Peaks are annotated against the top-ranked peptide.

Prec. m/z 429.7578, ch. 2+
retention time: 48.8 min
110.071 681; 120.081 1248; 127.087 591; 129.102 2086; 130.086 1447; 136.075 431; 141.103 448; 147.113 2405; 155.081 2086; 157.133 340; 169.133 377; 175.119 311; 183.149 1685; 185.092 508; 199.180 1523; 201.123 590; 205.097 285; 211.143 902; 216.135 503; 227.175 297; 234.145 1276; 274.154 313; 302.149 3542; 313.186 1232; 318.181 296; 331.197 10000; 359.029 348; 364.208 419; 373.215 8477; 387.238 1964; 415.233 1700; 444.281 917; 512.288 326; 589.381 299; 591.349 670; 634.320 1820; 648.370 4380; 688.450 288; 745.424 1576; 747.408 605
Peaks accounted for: y1 at 147.113, y2 at 234.145, y3 at 331.197, y4 at 444.281, y5 at 591.349, y6 at 648.370, y7 at 745.424, y7(2+) at 373.215, b2 at 211.143, b4 at 415.233, y1-18 at 129.102, y1-17 at 130.086, y2-18 at 216.135, y3-18 at 313.186, y7-18(2+) at 364.208, a2 at 183.149, a4 at 387.238, internal PG-28 at 127.087, internal PG at 155.081, internal PS at 185.092, internal GF at 205.097, internal PGF at 302.149, internal GFI at 318.181, internal PGFIP at 512.288, F immonium at 120.081
Candidate: LPGFIPSK [99%]
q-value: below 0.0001 | Species: Drosophila melanogaster | Observed mass: 857.501 Da

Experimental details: The origin of the sample is Drosophila melanogaster. The proteins were cleaved with trypsin. Precursors were fragmented using HCD; instrument: Q Exactive.